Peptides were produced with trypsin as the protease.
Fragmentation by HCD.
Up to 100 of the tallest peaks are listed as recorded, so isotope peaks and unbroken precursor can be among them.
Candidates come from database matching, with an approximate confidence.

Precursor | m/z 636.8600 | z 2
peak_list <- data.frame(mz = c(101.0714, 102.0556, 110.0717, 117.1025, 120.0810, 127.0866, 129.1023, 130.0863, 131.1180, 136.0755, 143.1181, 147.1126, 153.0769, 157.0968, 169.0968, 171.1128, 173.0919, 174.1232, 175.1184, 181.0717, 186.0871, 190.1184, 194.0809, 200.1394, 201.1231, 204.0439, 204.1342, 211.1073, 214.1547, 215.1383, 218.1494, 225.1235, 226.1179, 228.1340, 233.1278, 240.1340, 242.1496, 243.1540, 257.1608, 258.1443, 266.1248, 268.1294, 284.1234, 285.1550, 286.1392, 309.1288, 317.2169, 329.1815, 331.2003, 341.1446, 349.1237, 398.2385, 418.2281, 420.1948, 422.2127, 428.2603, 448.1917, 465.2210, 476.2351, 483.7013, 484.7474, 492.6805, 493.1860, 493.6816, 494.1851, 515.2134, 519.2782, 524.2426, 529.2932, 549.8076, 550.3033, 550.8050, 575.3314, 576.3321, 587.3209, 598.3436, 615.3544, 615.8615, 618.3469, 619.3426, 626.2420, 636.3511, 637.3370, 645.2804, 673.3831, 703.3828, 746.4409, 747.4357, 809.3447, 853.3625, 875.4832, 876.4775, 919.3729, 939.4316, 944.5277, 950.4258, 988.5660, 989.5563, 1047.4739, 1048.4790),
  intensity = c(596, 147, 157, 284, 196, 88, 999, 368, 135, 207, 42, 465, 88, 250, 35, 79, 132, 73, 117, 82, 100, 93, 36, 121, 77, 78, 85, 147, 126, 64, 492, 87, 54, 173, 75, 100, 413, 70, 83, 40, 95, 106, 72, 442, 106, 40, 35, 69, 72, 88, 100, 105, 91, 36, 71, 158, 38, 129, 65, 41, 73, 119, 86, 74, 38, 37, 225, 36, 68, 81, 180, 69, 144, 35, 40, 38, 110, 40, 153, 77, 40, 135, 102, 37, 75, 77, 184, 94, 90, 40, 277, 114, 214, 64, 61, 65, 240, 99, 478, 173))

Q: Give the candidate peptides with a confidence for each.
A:
1. (+43.01)-LQLEKVTAEAK: 99%

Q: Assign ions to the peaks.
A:
- 147.1126: y1
- 218.1494: y2
- 418.2281: y4
- 519.2782: y5
- 618.3469: y6
- 746.4409: y7
- 875.4832: y8
- 988.5660: y9
- 157.0968: b1
- 285.1550: b2
- 398.2385: b3
- 130.0863: y1-17
- 200.1394: y2-18
- 201.1231: y2-17
- 329.1815: y3-18
- 549.8076: y10-18^2
- 550.3033: y10-17^2
- 268.1294: b2-17
- 129.1023: a1
- 257.1608: a2
- 101.0714: imm. Q
- 102.0556: imm. E
- 550.8050: y10-17^2 iso1

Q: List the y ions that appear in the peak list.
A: y1, y2, y4, y5, y6, y7, y8 and y9.

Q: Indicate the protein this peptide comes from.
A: Myosin-10 (MYH10, P35580), residues 969 to 979 (other genes whose proteins hold it: 1).